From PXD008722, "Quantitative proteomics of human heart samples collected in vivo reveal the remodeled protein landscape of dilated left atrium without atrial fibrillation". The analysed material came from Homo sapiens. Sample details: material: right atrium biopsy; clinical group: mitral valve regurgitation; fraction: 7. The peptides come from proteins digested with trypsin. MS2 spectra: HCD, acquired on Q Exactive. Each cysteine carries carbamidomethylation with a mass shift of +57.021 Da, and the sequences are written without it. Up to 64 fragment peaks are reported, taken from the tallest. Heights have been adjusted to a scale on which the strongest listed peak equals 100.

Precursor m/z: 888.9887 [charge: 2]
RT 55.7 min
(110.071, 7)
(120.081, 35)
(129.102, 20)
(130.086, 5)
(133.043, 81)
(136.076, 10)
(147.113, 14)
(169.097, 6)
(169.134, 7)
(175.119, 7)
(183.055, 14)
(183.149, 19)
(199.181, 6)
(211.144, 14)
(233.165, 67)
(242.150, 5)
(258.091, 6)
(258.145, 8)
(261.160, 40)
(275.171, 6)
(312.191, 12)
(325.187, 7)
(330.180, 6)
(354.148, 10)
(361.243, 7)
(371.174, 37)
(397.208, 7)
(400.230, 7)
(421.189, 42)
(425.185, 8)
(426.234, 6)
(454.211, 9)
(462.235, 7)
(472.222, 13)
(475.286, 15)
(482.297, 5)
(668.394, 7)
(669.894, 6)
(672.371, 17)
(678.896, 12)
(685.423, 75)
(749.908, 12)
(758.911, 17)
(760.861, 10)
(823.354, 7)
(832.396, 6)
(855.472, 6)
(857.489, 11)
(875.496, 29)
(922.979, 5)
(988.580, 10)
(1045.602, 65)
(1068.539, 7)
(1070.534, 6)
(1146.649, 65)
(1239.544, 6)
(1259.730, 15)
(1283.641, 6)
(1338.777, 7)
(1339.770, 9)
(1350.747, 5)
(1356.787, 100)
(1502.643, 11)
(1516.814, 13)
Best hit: FICPLTGLW(kyn)PINTLK, 90%
Mods: oxidation to kynurenine on W9 | Molecular formula: C84H133N19O21S | Theoretical neutral mass: 1775.9644 Da | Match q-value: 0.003 | Protein match: Beta-2-glycoprotein 1 (APOH, P02749) | Position in protein: 64-78 | Measured neutral mass: 1775.963 Da | Order taken from the database: F1-I2, P10-I11, T13-L14
Marked peaks:
(110.071, 7) <?>
(120.081, 35) <imm F>
(129.102, 20) <y1-H2O>
(130.086, 5) <y1-NH3>
(133.043, 81) <imm C(cam)>
(136.076, 10) <?>
(147.113, 14) <y1>
(169.097, 6) <?>
(169.134, 7) <?>
(175.119, 7) <?>
(183.055, 14) <?>
(183.149, 19) <int. PL-CO>
(199.181, 6) <?>
(211.144, 14) <int. PL>
(233.165, 67) <a2>
(242.150, 5) <?>
(258.091, 6) <int. CP>
(258.145, 8) <?>
(261.160, 40) <b2>
(275.171, 6) <?>
(312.191, 12) <int. PLT>
(325.187, 7) <int. PIN>
(330.180, 6) <?>
(354.148, 10) <?>
(361.243, 7) <y3>
(371.174, 37) <int. ICP>
(397.208, 7) <?>
(400.230, 7) <?>
(421.189, 42) <b3>
(425.185, 8) <?>
(426.234, 6) <int. PINT>
(454.211, 9) <?>
(462.235, 7) <int. TGLW(kyn)>
(472.222, 13) <int. CPLT>
(475.286, 15) <y4>
(482.297, 5) <int. PLTGL>
(668.394, 7) <y6-NH3>
(669.894, 6) <y12-H2O++>
(672.371, 17) <int. PLTGLW(kyn)>
(678.896, 12) <y12++>
(685.423, 75) <y6>
(749.908, 12) <y13-H2O++>
(758.911, 17) <y13++>
(760.861, 10) <?>
(823.354, 7) <?>
(832.396, 6) <?>
(855.472, 6) <?>
(857.489, 11) <y7-H2O>
(875.496, 29) <y7>
(922.979, 5) <?>
(988.580, 10) <y8>
(1045.602, 65) <y9>
(1068.539, 7) <?>
(1070.534, 6) <?>
(1146.649, 65) <y10>
(1239.544, 6) <?>
(1259.730, 15) <y11>
(1283.641, 6) <?>
(1338.777, 7) <y12-H2O>
(1339.770, 9) <y12-NH3>
(1350.747, 5) <?>
(1356.787, 100) <y12>
(1502.643, 11) <?>
(1516.814, 13) <y13>